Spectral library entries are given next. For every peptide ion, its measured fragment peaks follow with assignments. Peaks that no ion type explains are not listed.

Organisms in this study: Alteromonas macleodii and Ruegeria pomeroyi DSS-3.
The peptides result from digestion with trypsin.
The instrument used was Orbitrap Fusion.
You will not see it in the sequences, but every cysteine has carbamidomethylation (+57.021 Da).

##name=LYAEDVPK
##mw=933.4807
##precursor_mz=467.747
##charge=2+
173.091 -> 4 "int AE-CO", 183.076 -> 2 "int AE-H2O", 197.128 -> 2 "int VP", 201.086 -> 7 "int AE", 226.154 -> 15 "y2-H2O", 244.165 -> 100 "y2"
245.076 -> 3 "int ED", 249.159 -> 62 "a2", 277.154 -> 12 "b2", 316.113 -> 30 "int AED", 343.236 -> 9 "y3", 344.143 -> 2 "int EDV"
415.182 -> 5 "int AEDV", 479.173 -> 9 "int YAED", 587.300 -> 9 "y5", 640.331 -> 2 "y6-H2O", 658.339 -> 45 "y6", 821.402 -> 20 "y7"
Reliability: secure

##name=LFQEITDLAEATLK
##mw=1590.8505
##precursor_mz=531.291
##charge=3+
173.092 -> 13 "int AT", 183.076 -> 3 "int AE-H2O", 185.128 -> 3 "int LA", 187.144 -> 6 "int IT-CO", 197.128 -> 3 "int IT-H2O", 199.071 -> 3 "int TD-H2O"
201.086 -> 17 "int AE", 201.123 -> 17 "int DL-CO", 215.138 -> 10 "int IT", 217.081 -> 16 "int TD", 229.118 -> 7 "int DL", 230.113 -> 4 "int QE-CO"
233.164 -> 29 "a2", 240.098 -> 4 "int QE-H2O", 243.134 -> 4 "int EI", 258.108 -> 31 "int QE", 260.197 -> 22 "y2", 261.160 -> 15 "b2"
272.123 -> 7 "int AEA", 276.133 -> 18 "int FQ", 284.124 -> 12 "int EAT-H2O", 300.156 -> 3 "int DLA", 302.134 -> 8 "int EAT", 330.166 -> 8 "int ITD"
361.245 -> 22 "y3", 371.190 -> 12 "int QEI", 373.171 -> 9 "int AEAT", 389.218 -> 21 "b3", 405.176 -> 16 "int FQE", 414.273 -> 4 "y4-H2O"
432.282 -> 35 "y4", 490.265 -> 9 "a4", 518.260 -> 47 "b4", 543.315 -> 12 "y5-H2O", 561.323 -> 55 "y5", 603.350 -> 7 "a5"
614.346 -> 3 "y6-H2O", 631.348 -> 11 "b5", 632.360 -> 100 "y6", 745.449 -> 23 "y7", 847.421 -> 14 "b7", 860.472 -> 18 "y8"
961.517 -> 10 "y9"
Reliability: secure